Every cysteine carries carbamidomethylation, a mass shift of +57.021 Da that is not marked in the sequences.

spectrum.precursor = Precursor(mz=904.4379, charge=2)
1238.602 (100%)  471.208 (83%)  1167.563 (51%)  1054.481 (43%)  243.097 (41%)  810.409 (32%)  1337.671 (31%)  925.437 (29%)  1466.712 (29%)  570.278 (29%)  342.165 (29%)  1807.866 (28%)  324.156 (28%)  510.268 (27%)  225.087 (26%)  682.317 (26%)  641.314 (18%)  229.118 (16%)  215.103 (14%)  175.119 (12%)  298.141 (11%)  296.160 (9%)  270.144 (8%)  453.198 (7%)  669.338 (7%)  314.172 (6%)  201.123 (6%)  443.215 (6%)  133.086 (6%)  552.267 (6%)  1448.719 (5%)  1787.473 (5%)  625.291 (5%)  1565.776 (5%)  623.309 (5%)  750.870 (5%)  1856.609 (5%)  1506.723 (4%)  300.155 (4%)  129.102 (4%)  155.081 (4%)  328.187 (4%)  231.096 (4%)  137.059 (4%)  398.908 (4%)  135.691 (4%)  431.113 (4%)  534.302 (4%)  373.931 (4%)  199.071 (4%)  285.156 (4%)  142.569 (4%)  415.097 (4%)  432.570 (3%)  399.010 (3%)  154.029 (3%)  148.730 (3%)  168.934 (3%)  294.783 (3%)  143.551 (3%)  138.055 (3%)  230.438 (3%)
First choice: (+26)-DTVEVALEDKGDSTFR
ID confidence: very likely
Modified residues: an acetaldehyde adduct on the N-terminus
Neutral mass: 1806.861 Da
Matched peaks: 175.119 [y1+], 510.268 [y4+], 625.291 [y5+], 682.317 [y6+], 810.409 [y7+], 925.437 [y8+], 1054.481 [y9+], 1167.563 [y10+], 1238.602 [y11+], 1337.671 [y12+], 669.338 [y12++], 1466.712 [y13+], 1565.776 [y14+], 243.097 [b2+], 342.165 [b3+], 471.208 [b4+], 570.278 [b5+], 641.314 [b6+], 225.087 [b2-H2O+], 324.156 [b3-H2O+], 453.198 [b4-H2O+], 552.267 [b5-H2O+], 623.309 [b6-H2O+], 215.103 [a2+], 314.172 [a3+], 443.215 [a4+], 1807.866 [precursor+], 201.123 [internal TV], 229.118 [internal VE], 300.155 [internal EVA], 328.187 [internal VEV]

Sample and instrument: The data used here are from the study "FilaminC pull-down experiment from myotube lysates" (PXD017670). Species listed for the study: Homo sapiens and Mus musculus. Experimental condition: strain: C2 myotubes; material: myotube lysate pull-down eluate (gel band). The proteins underwent trypsin digestion. Instrument for these spectra: Q Exactive. Processing: isotope clusters collapsed and converted to charge 1; other peaks left as measured.